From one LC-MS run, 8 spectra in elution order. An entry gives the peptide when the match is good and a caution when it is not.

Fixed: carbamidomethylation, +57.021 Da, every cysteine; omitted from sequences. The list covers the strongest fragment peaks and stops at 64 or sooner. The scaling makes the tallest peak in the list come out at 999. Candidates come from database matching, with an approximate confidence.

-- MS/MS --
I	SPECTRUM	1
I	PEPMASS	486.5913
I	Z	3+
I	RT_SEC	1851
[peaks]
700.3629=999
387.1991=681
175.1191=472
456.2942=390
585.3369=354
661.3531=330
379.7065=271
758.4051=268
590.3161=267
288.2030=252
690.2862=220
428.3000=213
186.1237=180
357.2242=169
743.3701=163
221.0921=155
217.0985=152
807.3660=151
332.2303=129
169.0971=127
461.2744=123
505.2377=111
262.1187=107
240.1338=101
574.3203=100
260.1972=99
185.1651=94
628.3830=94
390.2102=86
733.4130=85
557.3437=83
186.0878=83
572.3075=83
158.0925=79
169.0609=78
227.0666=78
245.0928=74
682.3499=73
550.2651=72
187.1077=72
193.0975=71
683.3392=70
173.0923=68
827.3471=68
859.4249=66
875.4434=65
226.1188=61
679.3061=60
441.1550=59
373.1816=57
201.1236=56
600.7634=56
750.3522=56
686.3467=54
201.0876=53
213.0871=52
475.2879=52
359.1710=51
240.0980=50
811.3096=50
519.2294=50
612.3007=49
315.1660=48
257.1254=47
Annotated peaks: -
Best match: no confident match

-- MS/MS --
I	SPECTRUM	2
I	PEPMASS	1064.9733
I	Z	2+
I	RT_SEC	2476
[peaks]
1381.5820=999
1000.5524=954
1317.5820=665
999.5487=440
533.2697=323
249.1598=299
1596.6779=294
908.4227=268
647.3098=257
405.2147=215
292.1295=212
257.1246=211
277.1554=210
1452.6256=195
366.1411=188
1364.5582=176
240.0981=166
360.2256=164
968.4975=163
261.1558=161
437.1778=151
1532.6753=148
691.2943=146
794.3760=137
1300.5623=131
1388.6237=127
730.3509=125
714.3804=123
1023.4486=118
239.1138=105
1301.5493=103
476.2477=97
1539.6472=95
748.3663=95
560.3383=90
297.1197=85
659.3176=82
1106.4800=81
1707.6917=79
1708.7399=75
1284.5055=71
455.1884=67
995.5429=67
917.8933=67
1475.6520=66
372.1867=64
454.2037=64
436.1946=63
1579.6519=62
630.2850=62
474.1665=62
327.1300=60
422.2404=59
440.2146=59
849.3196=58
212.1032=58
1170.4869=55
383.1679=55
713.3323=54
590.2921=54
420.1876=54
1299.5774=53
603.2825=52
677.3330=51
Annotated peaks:
a2: 249.1598
b2: 277.1554
b3: 405.2147
b4: 533.2697
b5: 590.2921
b6-H2O: 659.3176
b6: 677.3330
y13: 1452.6256
y14: 1539.6472
y15-NH3: 1579.6519
y15: 1596.6779
y16-NH3: 1707.6917
Best match: IYQQGSGVDPSMFSQNNEQ, favoured, 65%

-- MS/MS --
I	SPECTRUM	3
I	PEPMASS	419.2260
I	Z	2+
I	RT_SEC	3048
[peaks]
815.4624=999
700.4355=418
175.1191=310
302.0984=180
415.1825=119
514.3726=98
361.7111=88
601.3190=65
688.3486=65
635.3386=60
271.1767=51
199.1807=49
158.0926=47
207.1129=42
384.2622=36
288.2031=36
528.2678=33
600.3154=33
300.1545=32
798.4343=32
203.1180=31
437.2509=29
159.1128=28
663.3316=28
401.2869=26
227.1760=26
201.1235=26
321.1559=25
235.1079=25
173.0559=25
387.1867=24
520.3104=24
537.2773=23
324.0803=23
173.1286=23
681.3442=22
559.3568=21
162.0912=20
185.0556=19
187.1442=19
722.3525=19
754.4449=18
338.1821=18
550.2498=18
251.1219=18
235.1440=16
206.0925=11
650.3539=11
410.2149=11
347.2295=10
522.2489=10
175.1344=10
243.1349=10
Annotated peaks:
y1-NH3: 158.0926
y1: 175.1191
y2-NH3: 271.1767
y2: 288.2031
GEI internal: 300.1545
b3: 324.0803
y3-NH3: 384.2622
y3: 401.2869
y4: 514.3726
b5: 550.2498
a6: 635.3386
b6: 663.3316
y6: 700.4355
Best match: DGEIILR, carrying a sodium ion in place of a proton (+21.982 Da) at an undetermined site, probable, 90%

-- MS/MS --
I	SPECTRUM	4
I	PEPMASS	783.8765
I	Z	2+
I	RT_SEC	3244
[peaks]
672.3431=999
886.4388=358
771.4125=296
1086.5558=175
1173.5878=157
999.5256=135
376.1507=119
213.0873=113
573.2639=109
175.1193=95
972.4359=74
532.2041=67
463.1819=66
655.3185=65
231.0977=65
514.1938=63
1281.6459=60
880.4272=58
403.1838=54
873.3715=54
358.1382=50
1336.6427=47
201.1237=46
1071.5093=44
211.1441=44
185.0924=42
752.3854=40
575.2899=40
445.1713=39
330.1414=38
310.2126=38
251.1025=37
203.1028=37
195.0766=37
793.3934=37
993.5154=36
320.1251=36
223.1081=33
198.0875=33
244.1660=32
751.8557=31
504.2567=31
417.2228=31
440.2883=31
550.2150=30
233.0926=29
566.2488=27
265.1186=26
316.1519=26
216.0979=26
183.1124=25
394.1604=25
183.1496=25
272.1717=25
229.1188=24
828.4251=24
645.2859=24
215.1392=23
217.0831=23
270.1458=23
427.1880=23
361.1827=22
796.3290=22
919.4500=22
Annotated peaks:
y1: 175.1193
a2: 203.1028
b2-H2O: 213.0873
b2: 231.0977
y3: 361.1827
b3-H2O: 376.1507
b3: 394.1604
b4-H2O: 463.1819
b5-H2O: 550.2150
y9: 886.4388
y10: 999.5256
y11: 1086.5558
y12: 1173.5878
y13: 1336.6427
Best match: ETYSSLGVPANSN[Deamidated]AR, favoured, 75%; ETYSSLGVPAN[Deamidated]SNAR, outside chance, 10%

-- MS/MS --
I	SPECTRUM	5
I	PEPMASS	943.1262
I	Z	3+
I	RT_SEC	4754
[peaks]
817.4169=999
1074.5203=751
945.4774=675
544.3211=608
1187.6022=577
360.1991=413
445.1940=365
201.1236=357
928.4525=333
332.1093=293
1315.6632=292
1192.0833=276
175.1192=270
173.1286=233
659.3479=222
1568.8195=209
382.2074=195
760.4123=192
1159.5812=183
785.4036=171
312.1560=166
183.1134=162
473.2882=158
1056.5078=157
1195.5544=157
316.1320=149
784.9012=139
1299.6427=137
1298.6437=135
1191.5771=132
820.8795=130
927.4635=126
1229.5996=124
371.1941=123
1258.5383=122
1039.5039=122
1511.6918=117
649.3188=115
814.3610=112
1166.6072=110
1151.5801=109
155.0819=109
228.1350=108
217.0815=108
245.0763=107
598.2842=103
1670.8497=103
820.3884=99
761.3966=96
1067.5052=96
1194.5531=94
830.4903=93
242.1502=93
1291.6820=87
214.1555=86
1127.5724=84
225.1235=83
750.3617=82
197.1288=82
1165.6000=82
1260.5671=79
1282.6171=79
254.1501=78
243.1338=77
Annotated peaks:
a2: 173.1286
y1: 175.1192
b2-H2O: 183.1134
b2: 201.1236
b3-H2O: 312.1560
y3: 360.1991
b4: 445.1940
y4: 473.2882
y22^2: 1192.0833
Best match: LSEDPSMIHMTPGVQLEEGTDSLGQR, uncertain, 55%; QAAGDMRLMNPVSLVENHSACRTNR, outside chance, 15%

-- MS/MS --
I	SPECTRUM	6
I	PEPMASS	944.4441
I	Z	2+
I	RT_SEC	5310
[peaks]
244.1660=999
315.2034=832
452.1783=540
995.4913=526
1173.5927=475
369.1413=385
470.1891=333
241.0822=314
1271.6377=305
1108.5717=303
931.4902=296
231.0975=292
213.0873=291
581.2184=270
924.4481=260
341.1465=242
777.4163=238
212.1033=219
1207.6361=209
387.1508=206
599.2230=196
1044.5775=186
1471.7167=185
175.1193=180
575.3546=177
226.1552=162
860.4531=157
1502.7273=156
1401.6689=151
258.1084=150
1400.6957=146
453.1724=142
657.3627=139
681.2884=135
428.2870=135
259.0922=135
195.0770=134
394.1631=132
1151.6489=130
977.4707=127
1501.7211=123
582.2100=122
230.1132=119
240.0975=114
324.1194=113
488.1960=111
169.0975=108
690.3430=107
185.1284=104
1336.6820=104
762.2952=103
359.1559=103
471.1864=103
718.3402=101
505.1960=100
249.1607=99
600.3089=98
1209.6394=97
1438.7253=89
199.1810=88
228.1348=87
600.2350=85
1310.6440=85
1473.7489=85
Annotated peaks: -
Best match: unassigned

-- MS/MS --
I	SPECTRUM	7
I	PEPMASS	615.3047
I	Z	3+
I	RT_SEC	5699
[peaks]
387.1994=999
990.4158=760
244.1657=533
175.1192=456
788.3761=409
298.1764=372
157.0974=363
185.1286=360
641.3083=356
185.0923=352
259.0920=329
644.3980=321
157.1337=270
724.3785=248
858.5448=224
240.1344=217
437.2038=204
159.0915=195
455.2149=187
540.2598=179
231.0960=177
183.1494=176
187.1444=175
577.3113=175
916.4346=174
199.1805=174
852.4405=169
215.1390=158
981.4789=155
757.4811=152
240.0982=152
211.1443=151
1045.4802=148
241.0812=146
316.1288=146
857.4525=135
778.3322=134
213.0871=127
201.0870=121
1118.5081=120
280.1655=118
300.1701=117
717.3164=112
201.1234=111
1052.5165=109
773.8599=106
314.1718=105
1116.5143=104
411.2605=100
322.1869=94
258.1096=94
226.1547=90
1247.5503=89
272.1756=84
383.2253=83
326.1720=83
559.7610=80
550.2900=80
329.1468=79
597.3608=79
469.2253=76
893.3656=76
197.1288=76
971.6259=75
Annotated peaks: -
Best match: not identified

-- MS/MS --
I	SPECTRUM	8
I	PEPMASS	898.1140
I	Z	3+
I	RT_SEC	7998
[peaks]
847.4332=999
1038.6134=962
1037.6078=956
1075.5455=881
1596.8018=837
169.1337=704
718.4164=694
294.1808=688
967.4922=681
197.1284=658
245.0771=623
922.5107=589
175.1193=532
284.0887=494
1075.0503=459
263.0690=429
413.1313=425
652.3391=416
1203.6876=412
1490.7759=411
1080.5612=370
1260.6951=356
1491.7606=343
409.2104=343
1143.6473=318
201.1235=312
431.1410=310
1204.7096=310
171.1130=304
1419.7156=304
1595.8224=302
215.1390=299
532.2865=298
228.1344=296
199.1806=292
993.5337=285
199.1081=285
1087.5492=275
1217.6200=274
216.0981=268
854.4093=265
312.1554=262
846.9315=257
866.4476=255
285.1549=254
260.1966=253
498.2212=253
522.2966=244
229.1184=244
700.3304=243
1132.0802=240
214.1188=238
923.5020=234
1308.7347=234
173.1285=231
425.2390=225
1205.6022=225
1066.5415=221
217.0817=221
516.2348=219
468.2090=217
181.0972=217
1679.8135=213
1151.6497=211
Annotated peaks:
y1: 175.1193
GGI internal: 228.1344
b3-H2O: 284.0887
b4-H2O: 413.1313
b4: 431.1410
b16-H2O^2: 854.4093
y8: 866.4476
y9: 967.4922
y20-NH3^2: 1066.5415
y20^2: 1075.0503
y20^2+i: 1075.5455
y10: 1080.5612
y11: 1217.6200
y13: 1419.7156
y14: 1490.7759
Best match: EGDEISEN[Deamidated]TILATTHITSDYGGIVR, uncertain, 60%; EGDEISENTILATTHITSDYGGIVR picked at isotope +1, outside chance, 25%

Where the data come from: The digestion used trypsin. MS/MS acquired on Q Exactive.